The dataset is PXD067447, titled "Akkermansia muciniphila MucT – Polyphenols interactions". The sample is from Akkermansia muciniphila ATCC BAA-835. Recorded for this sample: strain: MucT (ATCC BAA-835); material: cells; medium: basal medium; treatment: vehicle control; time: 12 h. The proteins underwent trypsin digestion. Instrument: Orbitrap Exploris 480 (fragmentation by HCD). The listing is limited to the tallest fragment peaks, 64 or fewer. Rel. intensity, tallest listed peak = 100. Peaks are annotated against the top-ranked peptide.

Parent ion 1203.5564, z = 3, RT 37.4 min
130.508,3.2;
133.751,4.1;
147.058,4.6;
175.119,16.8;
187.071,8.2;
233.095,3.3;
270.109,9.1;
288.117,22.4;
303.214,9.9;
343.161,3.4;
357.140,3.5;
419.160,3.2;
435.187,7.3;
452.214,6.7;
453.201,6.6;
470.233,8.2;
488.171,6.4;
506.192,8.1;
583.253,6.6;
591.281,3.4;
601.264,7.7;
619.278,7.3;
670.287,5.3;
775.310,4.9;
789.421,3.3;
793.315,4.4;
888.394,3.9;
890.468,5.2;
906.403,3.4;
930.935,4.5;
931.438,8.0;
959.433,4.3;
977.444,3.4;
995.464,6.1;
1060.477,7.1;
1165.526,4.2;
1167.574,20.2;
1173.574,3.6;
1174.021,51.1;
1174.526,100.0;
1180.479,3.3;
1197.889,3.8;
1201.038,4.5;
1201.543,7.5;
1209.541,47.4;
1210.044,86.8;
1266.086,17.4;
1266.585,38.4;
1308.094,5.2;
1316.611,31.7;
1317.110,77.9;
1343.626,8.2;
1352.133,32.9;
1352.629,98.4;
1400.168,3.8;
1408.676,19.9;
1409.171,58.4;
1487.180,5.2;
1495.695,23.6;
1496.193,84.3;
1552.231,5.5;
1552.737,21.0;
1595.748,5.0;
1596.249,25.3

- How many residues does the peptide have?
  The peptide is 31 residues long.

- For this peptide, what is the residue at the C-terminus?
  It is arginine (R).

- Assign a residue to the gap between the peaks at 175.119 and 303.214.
  Measured gap 128.095 versus residue mass 128.095: a match to lysine (K).

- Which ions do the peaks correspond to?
  y1 (175.119) | y2 (303.214) | y7 (789.421) | y8 (890.468) | y10 (1167.574) | y15++ (930.935) | y16++ (995.464) | y19++ (1174.021) | y20++ (1209.541) | y21++ (1266.086) | y22++ (1316.611) | y23++ (1352.133) | y24++ (1408.676) | y25++ (1495.695) | y26++ (1552.231) | y27++ (1595.748) | b2 (187.071) | b3 (288.117) | b4 (419.160) | b5 (506.192) | b6 (619.278) | b7 (793.315) | b8 (906.403) | b9 (977.444) | y20-NH3++ (1201.038) | y22-NH3++ (1308.094) | y23-NH3++ (1343.626) | y24-NH3++ (1400.168) | y25-NH3++ (1487.180) | b3-H2O (270.109) | b6-H2O (601.264) | b7-H2O (775.310) | b8-H2O (888.394) | b9-H2O (959.433) | b10-H2O (1060.477) | b11-H2O (1173.574) | a6 (591.281) | precursor-NH3+++ (1197.889) | int. VNE (343.161) | y15++ 13C (931.438) | y19++ 13C (1174.526) | y20-NH3++ 13C (1201.543) | y20++ 13C (1210.044) | y21++ 13C (1266.585) | y22++ 13C (1317.110) | y23++ 13C (1352.629) | y24++ 13C (1409.171)

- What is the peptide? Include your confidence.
  GETMSLC(+71.04)LATLAPMEERQYMDNYTGSVNEKR
Conf.: 90%
Could also be: nothing close

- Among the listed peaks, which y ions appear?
  y1, y2, y7, y8, y10, y15, y16, y19, y20, y21, y22, y23, y24, y25, y26 and y27.

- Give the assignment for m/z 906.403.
  The ion b8 accounts for m/z 906.403: the first 8 residues (GETMSLCL), charge 1+.